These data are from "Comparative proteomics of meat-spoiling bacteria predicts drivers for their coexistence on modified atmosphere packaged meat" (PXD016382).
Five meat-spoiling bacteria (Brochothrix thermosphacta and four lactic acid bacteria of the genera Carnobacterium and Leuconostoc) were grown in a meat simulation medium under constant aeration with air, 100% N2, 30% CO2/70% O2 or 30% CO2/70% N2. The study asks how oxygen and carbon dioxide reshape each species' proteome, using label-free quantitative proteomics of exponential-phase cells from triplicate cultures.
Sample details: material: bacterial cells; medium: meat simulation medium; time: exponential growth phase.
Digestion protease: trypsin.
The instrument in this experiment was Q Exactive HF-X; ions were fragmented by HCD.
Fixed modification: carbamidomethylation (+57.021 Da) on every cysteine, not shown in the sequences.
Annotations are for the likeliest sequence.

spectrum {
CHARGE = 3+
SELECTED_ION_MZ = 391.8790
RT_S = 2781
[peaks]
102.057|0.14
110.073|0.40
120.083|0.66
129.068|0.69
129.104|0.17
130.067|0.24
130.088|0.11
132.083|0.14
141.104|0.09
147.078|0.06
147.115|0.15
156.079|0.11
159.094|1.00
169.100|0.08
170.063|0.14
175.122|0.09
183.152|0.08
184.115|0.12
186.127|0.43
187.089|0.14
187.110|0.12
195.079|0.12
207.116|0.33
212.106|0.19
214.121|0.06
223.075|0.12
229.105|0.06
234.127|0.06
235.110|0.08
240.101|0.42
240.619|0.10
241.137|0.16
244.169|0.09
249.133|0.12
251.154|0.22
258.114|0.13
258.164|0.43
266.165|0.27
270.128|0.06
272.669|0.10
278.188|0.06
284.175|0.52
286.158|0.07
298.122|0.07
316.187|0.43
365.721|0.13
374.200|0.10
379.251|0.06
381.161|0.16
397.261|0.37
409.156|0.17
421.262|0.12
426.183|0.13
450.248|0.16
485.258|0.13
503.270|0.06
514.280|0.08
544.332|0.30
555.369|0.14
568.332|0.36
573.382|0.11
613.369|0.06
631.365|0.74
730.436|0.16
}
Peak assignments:
| m/z | ion |
|---|---|
| 102.057 | a(1) |
| 110.073 | H immonium |
| 120.083 | F immonium |
| 129.104 | y(1)-H2O |
| 130.088 | y(1)-NH3 |
| 147.115 | y(1) |
| 159.094 | W immonium |
| 169.100 | internal VS-H2O |
| 187.110 | internal VS |
| 207.116 | internal SF-CO |
| 235.110 | internal SF |
| 240.101 | b(2)-H2O |
| 251.154 | internal IH |
| 258.114 | b(2) |
| 258.164 | internal WV-CO |
| 266.165 | y(2)-H2O |
| 272.669 | y(4)^2+ |
| 284.175 | y(2) |
| 286.158 | internal WV |
| 316.187 | y(5)^2+ |
| 365.721 | y(6)^2+ |
| 379.251 | y(3)-H2O |
| 397.261 | y(3) |
| 426.183 | b(3)-H2O |
| 450.248 | y(7)-NH3^2+ |
| 485.258 | internal SFIH |
| 514.280 | y(8)-NH3^2+ |
| 544.332 | y(4) |
| 631.365 | y(5) |
| 730.436 | y(6) |
Best match: EQWVSFIHK, confident, 99%
Mods: none; Calculated mass: 1172.5978 Da; Mass error: +14.7 ppm; Bonds covered: 7 of 8; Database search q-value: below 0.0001